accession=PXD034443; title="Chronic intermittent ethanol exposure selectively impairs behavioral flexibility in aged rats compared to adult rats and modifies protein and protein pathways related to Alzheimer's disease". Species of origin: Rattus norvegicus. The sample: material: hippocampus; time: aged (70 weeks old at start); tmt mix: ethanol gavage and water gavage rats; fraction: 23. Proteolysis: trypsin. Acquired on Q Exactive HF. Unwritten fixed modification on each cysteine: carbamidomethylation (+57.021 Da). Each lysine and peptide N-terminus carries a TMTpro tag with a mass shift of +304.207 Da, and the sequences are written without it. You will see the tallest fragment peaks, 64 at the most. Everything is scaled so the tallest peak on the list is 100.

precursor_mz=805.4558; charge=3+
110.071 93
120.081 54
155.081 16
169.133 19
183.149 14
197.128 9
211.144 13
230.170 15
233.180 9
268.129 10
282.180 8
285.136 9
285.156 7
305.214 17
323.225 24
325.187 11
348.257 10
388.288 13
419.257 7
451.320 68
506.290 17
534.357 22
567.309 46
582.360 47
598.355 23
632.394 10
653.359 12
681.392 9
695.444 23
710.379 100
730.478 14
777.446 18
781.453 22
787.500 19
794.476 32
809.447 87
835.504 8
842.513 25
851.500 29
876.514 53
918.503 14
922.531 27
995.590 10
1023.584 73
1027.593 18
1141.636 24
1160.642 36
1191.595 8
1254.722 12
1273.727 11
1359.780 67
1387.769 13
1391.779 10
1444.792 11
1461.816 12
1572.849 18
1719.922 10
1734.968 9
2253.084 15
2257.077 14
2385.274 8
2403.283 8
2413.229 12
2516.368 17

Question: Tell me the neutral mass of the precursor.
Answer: Computed: 2413.346 Da. Method: (m/z − 1.00728) × 3.

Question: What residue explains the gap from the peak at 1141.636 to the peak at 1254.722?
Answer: The distance between the peaks is 113.086, which fits the residue mass of leucine or isoleucine (L/I), 113.084.

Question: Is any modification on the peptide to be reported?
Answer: Negative.

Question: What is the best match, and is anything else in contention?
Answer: FDIPVFHLNGQFLMK
Chance of being right: 99%

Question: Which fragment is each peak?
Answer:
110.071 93 imm. H
120.081 54 imm. F
155.081 16 ?
169.133 19 int PV-28
183.149 14 int IP-28
197.128 9 int PV
211.144 13 int IP
230.170 15 ?
233.180 9 ?
268.129 10 ?
282.180 8 ?
285.136 9 int FH
285.156 7 int LNG
305.214 17 intact tag
323.225 24 ?
325.187 11 ?
348.257 10 ?
388.288 13 ?
419.257 7 ?
451.320 68 y1
506.290 17 ?
534.357 22 ?
567.309 46 b2
582.360 47 y2
598.355 23 ?
632.394 10 ?
653.359 12 ?
681.392 9 ?
695.444 23 y3
710.379 100 ?
730.478 14 ?
777.446 18 b4
781.453 22 ?
787.500 19 ?
794.476 32 ?
809.447 87 ?
835.504 8 ?
842.513 25 y4
851.500 29 ?
876.514 53 b5
918.503 14 ?
922.531 27 ?
995.590 10 a6
1023.584 73 b6
1027.593 18 y6
1141.636 24 y7
1160.642 36 b7
1191.595 8 ?
1254.722 12 y8
1273.727 11 b8
1359.780 67 a9
1387.769 13 b9
1391.779 10 y9
1444.792 11 b10
1461.816 12 ?
1572.849 18 b11
1719.922 10 b12
1734.968 9 y12
2253.084 15 ?
2257.077 14 ?
2385.274 8 ?
2403.283 8 ?
2413.229 12 ?
2516.368 17 ?

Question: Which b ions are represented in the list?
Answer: b2, b4, b5, b6, b7, b8, b9, b10, b11 and b12.

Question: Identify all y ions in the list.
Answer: y1, y2, y3, y4, y6, y7, y8, y9 and y12.